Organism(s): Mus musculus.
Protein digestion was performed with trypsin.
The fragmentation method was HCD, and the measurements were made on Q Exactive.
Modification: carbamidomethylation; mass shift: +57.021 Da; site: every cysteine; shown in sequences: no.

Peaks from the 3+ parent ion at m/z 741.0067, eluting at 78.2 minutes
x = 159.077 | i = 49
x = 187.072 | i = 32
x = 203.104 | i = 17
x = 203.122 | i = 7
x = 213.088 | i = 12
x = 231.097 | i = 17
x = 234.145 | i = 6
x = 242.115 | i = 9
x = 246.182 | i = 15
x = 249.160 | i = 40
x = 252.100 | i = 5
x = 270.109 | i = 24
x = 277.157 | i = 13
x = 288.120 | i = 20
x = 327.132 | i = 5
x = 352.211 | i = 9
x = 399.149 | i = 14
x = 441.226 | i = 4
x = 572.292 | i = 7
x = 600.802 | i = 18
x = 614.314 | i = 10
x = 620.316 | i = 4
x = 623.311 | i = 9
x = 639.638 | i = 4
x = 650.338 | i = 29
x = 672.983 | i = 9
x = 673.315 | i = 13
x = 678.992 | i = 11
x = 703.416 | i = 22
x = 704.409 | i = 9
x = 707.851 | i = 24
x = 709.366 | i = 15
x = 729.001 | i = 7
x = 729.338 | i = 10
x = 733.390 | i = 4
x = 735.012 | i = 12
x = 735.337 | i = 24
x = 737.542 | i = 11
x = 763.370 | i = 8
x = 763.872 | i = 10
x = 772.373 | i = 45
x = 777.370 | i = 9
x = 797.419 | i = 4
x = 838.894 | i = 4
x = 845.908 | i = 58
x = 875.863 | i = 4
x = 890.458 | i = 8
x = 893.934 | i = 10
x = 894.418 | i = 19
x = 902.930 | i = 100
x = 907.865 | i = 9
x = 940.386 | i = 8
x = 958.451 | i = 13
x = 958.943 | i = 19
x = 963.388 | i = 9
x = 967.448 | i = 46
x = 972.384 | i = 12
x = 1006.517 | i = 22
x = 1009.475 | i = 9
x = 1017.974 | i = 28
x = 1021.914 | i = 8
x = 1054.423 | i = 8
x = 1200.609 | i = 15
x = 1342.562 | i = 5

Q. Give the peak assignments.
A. y2 at 234.15 | y6 at 703.42 | y6++ at 352.21 | y9 at 1006.52 | y10++ at 572.29 | y11 at 1200.61 | y11++ at 600.80 | y12++ at 650.34 | y13++ at 707.85 | y14++ at 772.37 | y15++ at 845.91 | y16++ at 902.93 | y17++ at 967.45 | y18++ at 1017.97 | b2 at 187.07 | b3 at 288.12 | y14-H2O++ at 763.37 | y16-NH3++ at 894.42 | y17-H2O++ at 958.45 | y17-NH3++ at 958.94 | b3-H2O at 270.11 | b4-H2O at 399.15 | a2 at 159.08 | precursor-NH3+++ at 735.34 | internal-TE-CO at 203.10 | internal-TE-H2O at 213.09 | internal-TE at 231.10 | y14-H2O++ isotope at 763.87

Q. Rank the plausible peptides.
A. DATENFEDVGHSTDARELSK (firm)

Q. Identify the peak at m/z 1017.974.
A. The signal at m/z 1017.974 is annotated y18++: the last 18 residues (TENFEDVGHSTDARELSK), charge 2+.